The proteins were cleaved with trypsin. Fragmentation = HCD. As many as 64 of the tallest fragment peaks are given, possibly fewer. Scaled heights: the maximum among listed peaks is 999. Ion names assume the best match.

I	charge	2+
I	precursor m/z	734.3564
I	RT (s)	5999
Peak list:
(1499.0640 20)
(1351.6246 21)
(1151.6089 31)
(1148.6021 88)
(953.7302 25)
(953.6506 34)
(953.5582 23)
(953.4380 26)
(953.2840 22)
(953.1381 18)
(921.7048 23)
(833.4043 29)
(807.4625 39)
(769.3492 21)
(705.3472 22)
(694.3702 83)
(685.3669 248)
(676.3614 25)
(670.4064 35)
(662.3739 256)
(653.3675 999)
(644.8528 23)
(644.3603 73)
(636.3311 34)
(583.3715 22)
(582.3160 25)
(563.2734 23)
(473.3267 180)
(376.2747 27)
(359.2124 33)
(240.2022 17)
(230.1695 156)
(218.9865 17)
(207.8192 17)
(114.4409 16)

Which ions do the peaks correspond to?
parent-H3PO4++ 685.3669, y2 473.3267, whole tag 230.1695, y5-H3PO4 807.4625, y4-H3PO4 670.4064, b4-CH4SO 636.3311, b1 359.2124, y1 376.2747, b3 563.2734, b5-H3PO4 769.3492

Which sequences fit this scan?
[TMT6plex]-EGM[Oxidation]HS[Phospho]QPK[TMT6plex]
Certainty: 99%

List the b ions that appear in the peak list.
b1 and b3.

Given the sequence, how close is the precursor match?
Calculated m/z 734.3570 implies an error of -0.8 ppm.

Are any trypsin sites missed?
Missed sites: 0.